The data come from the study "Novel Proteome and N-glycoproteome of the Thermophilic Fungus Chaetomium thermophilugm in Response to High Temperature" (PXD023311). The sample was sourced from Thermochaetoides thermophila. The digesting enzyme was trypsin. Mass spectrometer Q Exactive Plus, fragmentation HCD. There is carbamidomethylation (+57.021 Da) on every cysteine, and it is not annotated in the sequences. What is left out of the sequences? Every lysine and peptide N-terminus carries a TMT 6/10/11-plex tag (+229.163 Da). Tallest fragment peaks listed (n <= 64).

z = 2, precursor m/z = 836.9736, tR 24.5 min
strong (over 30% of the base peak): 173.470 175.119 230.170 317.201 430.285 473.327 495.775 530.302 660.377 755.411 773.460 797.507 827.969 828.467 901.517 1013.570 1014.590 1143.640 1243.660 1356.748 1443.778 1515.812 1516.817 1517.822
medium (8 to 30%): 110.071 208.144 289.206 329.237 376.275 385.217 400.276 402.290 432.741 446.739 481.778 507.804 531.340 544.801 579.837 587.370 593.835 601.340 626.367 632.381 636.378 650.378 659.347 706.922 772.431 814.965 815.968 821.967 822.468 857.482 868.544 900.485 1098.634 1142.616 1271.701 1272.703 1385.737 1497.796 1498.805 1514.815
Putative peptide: SLTELQIEQNLR [near certain]
Mods: only the fixed ones
Calculated monoisotopic mass: 1671.9358 Da
Error: -1.9 ppm
Matched intensity: 55%
Bonds covered: 11 of 11
Observed mass: 1671.933 Da
Fragment ions: y1 at 175.119, tag ion at 230.170, a1 at 289.206, b1 at 317.201, y3-NH3 at 385.217, a2 at 402.290, b2 at 430.285, y4 at 530.302, b3 at 531.340, a4 at 632.381, y5 at 659.347, b4 at 660.377, y6-NH3 at 755.411, y6 at 772.431, b5 at 773.460, precursor-H2O++ at 827.969, precursor-NH3++ at 828.467, y7 at 900.485, b6 at 901.517, y8 at 1013.570, b7 at 1014.590, y9 at 1142.616, b8 at 1143.640, y10 at 1243.660, b9 at 1271.701, b9 13C at 1272.703, y11 at 1356.748, b10 at 1385.737, b11 at 1498.805